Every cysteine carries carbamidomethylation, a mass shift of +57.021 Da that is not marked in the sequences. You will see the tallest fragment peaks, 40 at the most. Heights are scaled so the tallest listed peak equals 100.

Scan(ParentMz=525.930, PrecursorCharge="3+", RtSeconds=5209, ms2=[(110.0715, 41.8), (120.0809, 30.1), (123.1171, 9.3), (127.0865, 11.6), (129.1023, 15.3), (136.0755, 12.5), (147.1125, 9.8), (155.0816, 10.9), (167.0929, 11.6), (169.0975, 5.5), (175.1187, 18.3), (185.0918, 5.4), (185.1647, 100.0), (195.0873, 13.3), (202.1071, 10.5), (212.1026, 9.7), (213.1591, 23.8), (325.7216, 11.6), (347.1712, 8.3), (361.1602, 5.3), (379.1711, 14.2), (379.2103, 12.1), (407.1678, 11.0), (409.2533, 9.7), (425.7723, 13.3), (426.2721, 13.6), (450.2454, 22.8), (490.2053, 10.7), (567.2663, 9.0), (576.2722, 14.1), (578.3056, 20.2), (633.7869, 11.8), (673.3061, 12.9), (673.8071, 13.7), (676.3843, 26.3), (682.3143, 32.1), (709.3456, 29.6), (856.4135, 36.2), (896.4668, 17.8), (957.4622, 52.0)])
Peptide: IVPDGHTFMQAGFR (confidence 99%)
Modified residues: none; Molecular formula: C71H106N20O19S; Matched intensity: 69%; From protein: Anthrax toxin receptor-like (ANTXRL, A6NF34); Residues: 144-157; Measured neutral mass: 1574.768 Da; Residues the ladder does not order: I1-V2, G5-H6, G12-F13
Explained peaks: immonium H = 110.0715, immonium F = 120.0809, GH-CO internal = 167.0929, y1 = 175.1187, a2 = 185.1647, GH internal = 195.0873, b2 = 213.1591, y3 = 379.2103, PDGH internal = 407.1678, y4 = 450.2454, y10-H2O^2+ = 567.2663, y10^2+ = 576.2722, y5 = 578.3056, y11^2+ = 633.7869, y12-H2O^2+ = 673.3061, y12-NH3^2+ = 673.8071, y12^2+ = 682.3143, y6 = 709.3456, y7 = 856.4135, y8 = 957.4622

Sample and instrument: The origin of the sample is Homo sapiens. Conditions of this sample: material: ejaculated spermatozoa. The sample was digested using trypsin. The data were collected using HCD fragmentation.